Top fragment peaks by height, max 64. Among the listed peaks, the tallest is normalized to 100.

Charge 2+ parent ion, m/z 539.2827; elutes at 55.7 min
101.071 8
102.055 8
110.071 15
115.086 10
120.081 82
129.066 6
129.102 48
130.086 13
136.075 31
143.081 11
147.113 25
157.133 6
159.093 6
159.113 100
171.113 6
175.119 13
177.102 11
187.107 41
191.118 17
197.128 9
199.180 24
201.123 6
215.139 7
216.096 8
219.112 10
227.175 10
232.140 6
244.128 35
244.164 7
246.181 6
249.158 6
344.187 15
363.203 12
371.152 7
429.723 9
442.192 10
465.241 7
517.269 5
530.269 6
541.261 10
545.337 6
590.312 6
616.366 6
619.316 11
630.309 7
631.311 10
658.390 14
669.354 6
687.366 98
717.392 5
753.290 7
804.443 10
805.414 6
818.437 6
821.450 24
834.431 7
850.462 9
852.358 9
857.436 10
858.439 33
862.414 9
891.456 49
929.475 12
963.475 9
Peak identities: {"y1 +K": 147.113, "y2 +V": 246.181, "y6": 590.312, "y7 +P": 687.366, "y7++": 344.187, "y8 +F": 834.431, "y9 +G": 891.456, "b2 +SV": 187.107, "b3 +G": 244.128, "y1-H2O": 129.102, "y1-NH3": 130.086, "y7-H2O": 669.354, "a2": 159.113, "internal AV": 171.113, "internal PGTDA": 442.192, "internal PGTDAV": 541.261, "immonium F": 120.081}
Sequence: SVGFPGTDAVK (0.99)
Formula: C48H76N12O16; Theoretical neutral mass: 1076.5502 Da; Mass error: +0.6 ppm; Bonds covered: 6 of 10; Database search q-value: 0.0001; Observed mass: 1076.551 Da; Order not fixed by the main ion series: S1-V2, G6-A9

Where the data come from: Peptides were produced with trypsin as the protease. The peptide ions were fragmented by HCD; the mass spectrometer was Orbitrap Exploris 480.